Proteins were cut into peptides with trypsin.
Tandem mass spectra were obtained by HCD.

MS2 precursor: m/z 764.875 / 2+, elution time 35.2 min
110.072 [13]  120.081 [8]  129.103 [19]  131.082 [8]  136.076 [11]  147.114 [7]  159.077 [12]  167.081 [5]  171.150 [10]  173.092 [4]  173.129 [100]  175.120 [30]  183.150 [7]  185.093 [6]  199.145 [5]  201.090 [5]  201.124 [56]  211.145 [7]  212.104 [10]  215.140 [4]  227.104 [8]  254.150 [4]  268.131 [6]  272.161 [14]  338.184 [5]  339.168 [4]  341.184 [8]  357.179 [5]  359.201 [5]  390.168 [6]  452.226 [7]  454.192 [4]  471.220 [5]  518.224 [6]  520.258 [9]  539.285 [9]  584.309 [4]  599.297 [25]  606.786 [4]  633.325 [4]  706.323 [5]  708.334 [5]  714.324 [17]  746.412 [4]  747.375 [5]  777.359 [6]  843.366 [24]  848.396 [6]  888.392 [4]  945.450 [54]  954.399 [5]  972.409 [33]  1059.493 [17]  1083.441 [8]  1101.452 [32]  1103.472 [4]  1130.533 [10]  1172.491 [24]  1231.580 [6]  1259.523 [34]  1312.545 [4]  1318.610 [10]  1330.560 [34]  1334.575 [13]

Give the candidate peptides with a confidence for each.
- LPSTANPAAADMVDR (prob. 99%)

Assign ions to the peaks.
175.12,y1
183.15,a2
211.15,b2
357.18,PSTA internal
471.22,PSTAN internal
520.26,y4
584.31,b6
706.32,y6
708.33,y14 2+
777.36,y7
848.40,y8
945.45,y9
1059.49,y10
1130.53,y11
1231.58,y12
1318.61,y13
Looks chimeric with: SIASAEEEDFNYR [z=2] - b2 201.12, b3 272.16, y2 338.18, y3 452.23, y4 599.30, y5 714.32, y6 843.37, y7 972.41, y8 1101.45, y9 1172.49, y10 1259.52, y11 1330.56